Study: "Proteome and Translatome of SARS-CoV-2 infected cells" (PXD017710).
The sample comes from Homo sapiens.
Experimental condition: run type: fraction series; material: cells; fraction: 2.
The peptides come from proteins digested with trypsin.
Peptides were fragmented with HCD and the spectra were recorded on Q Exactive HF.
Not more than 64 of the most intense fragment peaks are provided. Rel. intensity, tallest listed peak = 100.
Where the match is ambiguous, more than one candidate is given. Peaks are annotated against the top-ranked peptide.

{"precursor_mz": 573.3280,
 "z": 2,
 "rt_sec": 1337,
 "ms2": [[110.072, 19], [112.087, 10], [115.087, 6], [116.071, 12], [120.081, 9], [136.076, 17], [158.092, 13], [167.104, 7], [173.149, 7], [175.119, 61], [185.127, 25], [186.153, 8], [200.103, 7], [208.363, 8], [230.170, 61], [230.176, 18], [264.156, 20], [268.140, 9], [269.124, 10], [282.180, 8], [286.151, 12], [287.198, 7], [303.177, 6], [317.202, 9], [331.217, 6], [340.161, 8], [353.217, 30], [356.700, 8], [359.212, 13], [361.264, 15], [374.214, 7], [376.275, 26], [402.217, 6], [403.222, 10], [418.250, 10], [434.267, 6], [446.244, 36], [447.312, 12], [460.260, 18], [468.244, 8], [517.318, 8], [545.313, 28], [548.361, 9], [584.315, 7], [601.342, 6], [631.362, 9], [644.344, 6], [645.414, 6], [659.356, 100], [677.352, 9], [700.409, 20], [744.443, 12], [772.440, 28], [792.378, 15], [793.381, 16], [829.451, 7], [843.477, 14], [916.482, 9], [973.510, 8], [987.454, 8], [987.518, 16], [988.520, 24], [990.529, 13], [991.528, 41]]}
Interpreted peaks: 175.119 = y1 +R, 303.177 = y2 +Q, 374.214 = y3 +A, 601.342 = y5 +NL, 700.409 = y6 +V, 829.451 = y7 +E, 317.202 = b1 +(+229.16)-S, 446.244 = b2 +E, 545.313 = b3 +V, 659.356 = b4 +N, 772.440 = b5 +L, 843.477 = b6 +A, 158.092 = y1-NH3, 286.151 = y2-NH3, 584.315 = y5-NH3, 418.250 = a2, 517.318 = a3, 631.362 = a4, 744.443 = a5, 112.087 = immonium R-NH3, 230.170 = tag ion
Candidate: (+229.16)-SEVNLAQR (99%)
Modified residues: a TMT 6/10/11-plex tag on the N-terminus | Formula: C45[13C]4H85N14[15N]O16 | Mass error: +1.0 ppm | Explained intensity: 46% | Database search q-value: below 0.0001